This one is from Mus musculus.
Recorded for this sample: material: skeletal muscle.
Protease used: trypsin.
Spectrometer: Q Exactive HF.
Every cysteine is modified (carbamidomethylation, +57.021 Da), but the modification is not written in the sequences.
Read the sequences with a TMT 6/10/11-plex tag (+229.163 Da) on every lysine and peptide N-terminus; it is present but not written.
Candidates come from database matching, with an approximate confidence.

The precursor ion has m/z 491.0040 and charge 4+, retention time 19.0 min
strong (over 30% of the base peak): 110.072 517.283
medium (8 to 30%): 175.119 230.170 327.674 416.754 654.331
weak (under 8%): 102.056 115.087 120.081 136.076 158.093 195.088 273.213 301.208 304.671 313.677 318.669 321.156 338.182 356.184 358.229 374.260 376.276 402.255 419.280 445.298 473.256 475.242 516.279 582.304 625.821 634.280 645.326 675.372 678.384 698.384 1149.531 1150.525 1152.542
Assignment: ATDHGSESDKHYR
Probability correct: 99%
PTMs: only the fixed ones
Formula: C77[13C]8H131N23[15N]2O28
Precursor error: +3.3 ppm
Share of listed intensity explained: 84%
Bond coverage: 10 of 12
Stretches of unproven order: E7-D9
Marked peaks:
102.056 Imm-E
110.072 Imm-H
136.076 Imm-Y
158.093 y1-NH3
175.119 y1
195.088 int(HG)
230.170 tag ion
273.213 a1
301.208 b1
318.669 b4-H2O^2
321.156 y2-NH3
327.674 b4^2
338.182 y2
356.184 b5^2
374.260 a2
402.255 b2
416.754 y4^2
475.242 y3
517.283 b3
582.304 y7^2
625.821 y8^2
645.326 y9-H2O^2
654.331 precursor^3